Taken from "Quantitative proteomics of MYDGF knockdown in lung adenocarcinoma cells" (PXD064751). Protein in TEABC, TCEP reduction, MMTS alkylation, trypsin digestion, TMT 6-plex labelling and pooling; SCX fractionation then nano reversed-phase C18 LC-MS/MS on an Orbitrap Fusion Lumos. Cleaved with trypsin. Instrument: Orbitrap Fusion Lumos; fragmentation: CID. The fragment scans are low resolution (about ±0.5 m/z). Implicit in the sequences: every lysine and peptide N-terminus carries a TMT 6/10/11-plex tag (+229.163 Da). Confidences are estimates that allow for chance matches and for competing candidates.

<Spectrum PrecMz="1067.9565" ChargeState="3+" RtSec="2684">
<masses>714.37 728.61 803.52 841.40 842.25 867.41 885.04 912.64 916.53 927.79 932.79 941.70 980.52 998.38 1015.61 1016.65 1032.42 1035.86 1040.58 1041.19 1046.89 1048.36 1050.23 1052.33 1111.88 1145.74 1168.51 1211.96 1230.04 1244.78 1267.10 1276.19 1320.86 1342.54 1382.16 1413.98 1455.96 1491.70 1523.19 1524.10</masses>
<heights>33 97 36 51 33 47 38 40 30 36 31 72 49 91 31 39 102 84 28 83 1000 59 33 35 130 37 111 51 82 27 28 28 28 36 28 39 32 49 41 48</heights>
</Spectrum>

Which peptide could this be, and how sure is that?
VGNLTVVGKEPESILQVLSQM[Oxidation]EK, 0.99

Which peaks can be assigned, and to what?
1111.88 [b17^2], 1168.51 [b18^2], 728.61 [b10^2], 998.38 [b15^2], 841.40 [b12^2], 1211.96 [b19^2], 980.52 [y6], 867.41 [y5], 912.64 [b7], 1413.98 [b22^2], 885.04 [b13^2], 1145.74 [y16^2], 714.37 [b5], 1455.96 [b10], 1320.86 [y9], 1244.78 [y18^2]

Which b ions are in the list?
b5, b7, b10, b12, b13, b15, b17, b18, b19 and b22.